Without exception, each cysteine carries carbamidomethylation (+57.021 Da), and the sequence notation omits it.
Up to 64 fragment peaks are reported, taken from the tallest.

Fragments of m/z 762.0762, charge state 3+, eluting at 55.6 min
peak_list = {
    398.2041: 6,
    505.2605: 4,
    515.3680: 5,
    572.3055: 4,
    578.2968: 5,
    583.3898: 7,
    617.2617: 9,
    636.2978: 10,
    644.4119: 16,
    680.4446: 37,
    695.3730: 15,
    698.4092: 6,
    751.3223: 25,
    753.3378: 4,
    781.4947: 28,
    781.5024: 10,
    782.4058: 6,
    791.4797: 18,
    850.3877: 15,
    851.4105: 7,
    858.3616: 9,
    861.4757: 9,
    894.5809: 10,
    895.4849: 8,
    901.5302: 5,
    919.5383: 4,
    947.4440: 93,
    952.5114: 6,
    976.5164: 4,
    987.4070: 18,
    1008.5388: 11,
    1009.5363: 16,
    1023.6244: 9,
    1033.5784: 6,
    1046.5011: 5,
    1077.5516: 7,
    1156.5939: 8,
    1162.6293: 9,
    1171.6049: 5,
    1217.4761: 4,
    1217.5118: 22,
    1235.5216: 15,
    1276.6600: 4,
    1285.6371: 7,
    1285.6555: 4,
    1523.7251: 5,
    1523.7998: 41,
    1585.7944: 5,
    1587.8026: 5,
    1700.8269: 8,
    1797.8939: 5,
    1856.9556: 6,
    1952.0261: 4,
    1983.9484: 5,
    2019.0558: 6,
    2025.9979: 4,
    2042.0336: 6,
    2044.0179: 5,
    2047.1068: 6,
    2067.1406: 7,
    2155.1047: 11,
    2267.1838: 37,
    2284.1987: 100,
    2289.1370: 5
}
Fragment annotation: 515.3680 = y4, 583.3898 = b5, 644.4119 = y5, 698.4092 = b6, 791.4797 = y6, 851.4105 = y13++, 861.4757 = b7, 901.5302 = y7-H2O, 919.5383 = y7, 1008.5388 = b8, 1033.5784 = y8, 1162.6293 = y9, 1276.6600 = y10, 1797.8939 = y14-NH3, 2025.9979 = y16-NH3, 2284.1987 = prec
First choice: KLDILDYFNENQFEVLKR (confidence 90%)
Formula: C105H162N26O31; Calculated monoisotopic mass: 2283.1899 Da; Bonds covered: 10 of 17; Protein: UDP-N-acetylmuramate--L-alanine ligase (murC, A0A3M7LDV2); Residues: 83-100; Protein's organism: Chryseobacterium nematophagum; Precursor neutral mass: 2283.207 Da

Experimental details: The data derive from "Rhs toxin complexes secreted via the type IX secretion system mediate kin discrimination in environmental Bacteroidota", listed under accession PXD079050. Species sampled: Chryseobacterium nematophagum. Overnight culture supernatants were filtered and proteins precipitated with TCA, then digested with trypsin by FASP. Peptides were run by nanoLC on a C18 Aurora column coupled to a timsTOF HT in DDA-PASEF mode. Digestion: trypsin. Acquisition was done on timsTOF HT.